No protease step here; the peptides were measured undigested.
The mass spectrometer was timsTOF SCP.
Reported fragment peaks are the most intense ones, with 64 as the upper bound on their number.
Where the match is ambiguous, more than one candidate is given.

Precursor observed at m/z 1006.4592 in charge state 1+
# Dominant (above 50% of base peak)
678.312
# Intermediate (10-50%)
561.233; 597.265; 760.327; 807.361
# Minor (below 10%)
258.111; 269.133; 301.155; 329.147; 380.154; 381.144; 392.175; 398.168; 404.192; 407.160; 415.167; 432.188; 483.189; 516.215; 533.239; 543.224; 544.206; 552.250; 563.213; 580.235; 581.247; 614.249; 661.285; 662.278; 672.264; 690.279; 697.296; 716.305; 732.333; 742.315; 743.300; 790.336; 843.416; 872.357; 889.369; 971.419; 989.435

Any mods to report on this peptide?
No.

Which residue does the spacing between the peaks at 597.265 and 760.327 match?
Delta = 163.062; match: tyrosine (Y) (residue mass 163.063).

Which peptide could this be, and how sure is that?
AQEPGNYEV [near certain, 99%]

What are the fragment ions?
ion	m/z
y6	678.312
b7	760.327
y7	807.361
b6	597.265
int. PGNYE	561.233
b8	889.369
b7-NH3	743.300
y6-NH3	661.285
b8-NH3	872.357
parent-NH3	989.435
a7	732.333
int. PGNY	432.188
y7-NH3	790.336
b7-H2O	742.315
int. EPGN	398.168
int. QE	258.111
y6-NH3+i	662.278
b6-NH3	580.235
int. NYE	407.160
b3	329.147
a3	301.155

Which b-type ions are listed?
b3, b6, b7 and b8.

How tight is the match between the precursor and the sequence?
The theoretical value, m/z 1006.4476, yields a relative error of +11.5 ppm.